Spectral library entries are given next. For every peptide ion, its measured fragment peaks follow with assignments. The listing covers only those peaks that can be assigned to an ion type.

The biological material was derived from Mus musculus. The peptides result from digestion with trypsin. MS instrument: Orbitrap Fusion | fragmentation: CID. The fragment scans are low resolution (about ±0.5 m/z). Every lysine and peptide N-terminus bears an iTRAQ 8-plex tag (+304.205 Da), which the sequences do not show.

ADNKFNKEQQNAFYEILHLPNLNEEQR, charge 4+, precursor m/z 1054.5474
491.29 6 b2
914.49 23 b15(3+)
952.27 27 b16(3+)
989.93 20 b17(3+)
999.55 100 y8
1035.58 19 b18(3+)
1073.31 21 b19(3+)
1112.62 17 y9
1113.63 11 y9 isotope
1243.45 9 y20(2+)
1249.68 16 y10
1250.73 11 y10 isotope
1298.66 3 b6
1305.37 12 b25(3+)
1362.77 4 y11
1363.79 3 y11 isotope
1427.32 7 b16(2+)
1483.85 16 b17(2+)
ID confidence: very likely, 90%

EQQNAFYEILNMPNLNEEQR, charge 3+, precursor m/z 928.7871
432.29 4 y3
561.33 9 y4
657.85 18 b8(2+)
675.42 12 y5
676.44 4 y5 isotope
714.41 33 b9(2+)
770.41 3 y6-H2O
770.89 24 b10(2+)
788.46 4 y6
827.95 9 b11(2+)
875.53 5 b5
893.50 95 b12(2+)
902.56 4 y7
999.54 100 y8
1000.54 51 y8 isotope
1022.53 8 b6
1023.57 5 b6 isotope
1055.56 8 b15(2+)
1130.59 14 y9
1131.58 8 y9 isotope
1177.13 4 b17(2+)
1185.67 4 b7
1186.58 3 b7 isotope
1244.61 16 y10
1245.68 9 y10 isotope
1314.65 6 b8
1357.70 3 y11
1358.71 3 y11 isotope
1427.82 5 b9
1428.71 3 b9 isotope
1540.85 4 b10
1785.91 4 b12
1786.96 4 b12 isotope
ID confidence: near certain, 99%